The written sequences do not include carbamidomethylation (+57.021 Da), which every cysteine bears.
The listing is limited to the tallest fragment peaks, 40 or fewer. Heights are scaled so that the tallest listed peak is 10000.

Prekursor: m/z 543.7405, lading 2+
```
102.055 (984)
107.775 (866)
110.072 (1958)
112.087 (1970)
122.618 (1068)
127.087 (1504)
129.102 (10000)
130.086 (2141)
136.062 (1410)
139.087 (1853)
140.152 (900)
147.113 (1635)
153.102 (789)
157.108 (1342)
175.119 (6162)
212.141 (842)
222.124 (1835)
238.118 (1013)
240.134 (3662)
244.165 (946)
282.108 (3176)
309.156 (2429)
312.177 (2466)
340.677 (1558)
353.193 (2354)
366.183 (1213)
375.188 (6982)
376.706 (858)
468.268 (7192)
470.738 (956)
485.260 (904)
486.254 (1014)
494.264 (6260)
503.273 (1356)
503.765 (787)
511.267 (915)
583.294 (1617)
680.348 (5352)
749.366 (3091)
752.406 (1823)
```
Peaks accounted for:
* 175.119 = y1 +R
* 312.177 = y2 +H
* 468.268 = y3 +R
* 157.108 = y1-H2O
* 110.072 = imm(H)
* 112.087 = imm(R-NH3)
Best candidate: KS(ph)S(ph)RRHR
Estimated confidence: very high, 99%
Not ruled out: -
Modified residues: phosphorylation on S2 and phosphorylation on S3 | Formula: C36H69N19O16P2 | Calculated mass: 1085.4645 Da | Error: +1.8 ppm | Bond coverage: 3 of 6 | Measured neutral mass: 1085.466 Da | Residues whose order the peaks leave open: K1-R4

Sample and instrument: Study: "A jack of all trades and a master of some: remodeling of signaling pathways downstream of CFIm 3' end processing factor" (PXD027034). The sample was taken from Homo sapiens. Conditions of this sample: material: cultured cells (cell line). Measured on Q Exactive HF.